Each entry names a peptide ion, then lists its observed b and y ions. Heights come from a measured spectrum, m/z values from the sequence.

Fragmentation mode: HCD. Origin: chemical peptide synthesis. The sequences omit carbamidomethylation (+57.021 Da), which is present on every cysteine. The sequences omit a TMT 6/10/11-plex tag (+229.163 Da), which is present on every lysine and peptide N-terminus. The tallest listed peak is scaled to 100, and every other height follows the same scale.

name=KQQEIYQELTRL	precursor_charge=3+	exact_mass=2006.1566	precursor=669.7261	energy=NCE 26
358.247, 33 <b(2)++>
422.276, 33 <b(3)++>
486.798, 100 <b(4)++>
502.335, 33 <y(4)>
543.340, 100 <b(5)++>
624.871, 67 <b(6)++>
688.901, 67 <b(7)++>
753.422, 100 <b(8)++>

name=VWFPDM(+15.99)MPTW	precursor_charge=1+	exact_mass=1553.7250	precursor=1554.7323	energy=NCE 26
329.239, 13 <b(1)>
403.198, 14 <y(3)>
515.318, 36 <b(2)>
662.386, 100 <b(3)>
874.466, 66 <b(5)>
893.353, 56 <y(7)>
1021.501, 24 <b(6)>
1040.422, 25 <y(8)>
1152.542, 97 <b(7)>
1226.501, 22 <y(9)>
1350.642, 19 <b(9)>

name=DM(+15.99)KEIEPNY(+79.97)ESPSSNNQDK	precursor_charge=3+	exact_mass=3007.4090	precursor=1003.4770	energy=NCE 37
345.197, 32 <b(1)>
376.276, 100 <y(1)>
489.770, 23 <b(4)++>
491.303, 35 <y(2)>
492.233, 3 <b(2)>
546.312, 11 <b(5)++>
559.786, 25 <y(8)++>
603.302, 7 <y(9)++>
610.833, 37 <b(6)++>
619.361, 25 <y(3)>
659.360, 6 <b(7)++>
716.381, 23 <b(8)++>
733.404, 28 <y(4)>
837.896, 7 <b(9)++>
847.447, 21 <y(5)>
894.886, 5 <y(13)++>
902.417, 6 <b(10)++>
934.479, 28 <y(6)>
945.933, 4 <b(11)++>
978.533, 8 <b(4)>
994.460, 3 <b(12)++>
1021.511, 20 <y(7)>
1091.617, 5 <b(5)>
1118.564, 66 <y(8)>
1205.596, 28 <y(9)>
1220.660, 16 <b(6)>
1334.639, 9 <y(10)>
1577.668, 3 <y(11)>
1788.764, 4 <y(13)>

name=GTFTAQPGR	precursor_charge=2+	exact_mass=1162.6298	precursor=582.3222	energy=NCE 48
175.119, 100 <y(1)>
232.140, 6 <y(2)>
287.192, 30 <b(1)>
329.193, 87 <y(3)>
388.239, 67 <b(2)>
457.252, 6 <y(4)>
528.289, 16 <y(5)>
535.308, 67 <b(3)>
629.337, 11 <y(6)>
636.355, 91 <b(4)>
707.393, 33 <b(5)>
776.405, 9 <y(7)>
835.451, 9 <b(6)>
877.453, 3 <y(8)>

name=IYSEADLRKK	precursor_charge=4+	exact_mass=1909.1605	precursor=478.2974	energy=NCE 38
297.216, 1 <y(3)+++>
334.911, 100 <y(4)+++>
343.254, 8 <b(1)>
367.270, 8 <y(2)++>
376.276, 4 <y(1)>
396.932, 7 <y(6)+++>
501.863, 3 <y(4)++>
506.318, 5 <b(2)>
523.312, 4 <y(9)+++>
593.350, 4 <b(3)>
702.932, 2 <y(8)++>
722.392, 6 <b(4)>
784.464, 7 <y(9)++>
793.429, 1 <b(5)>
908.456, 17 <b(6)>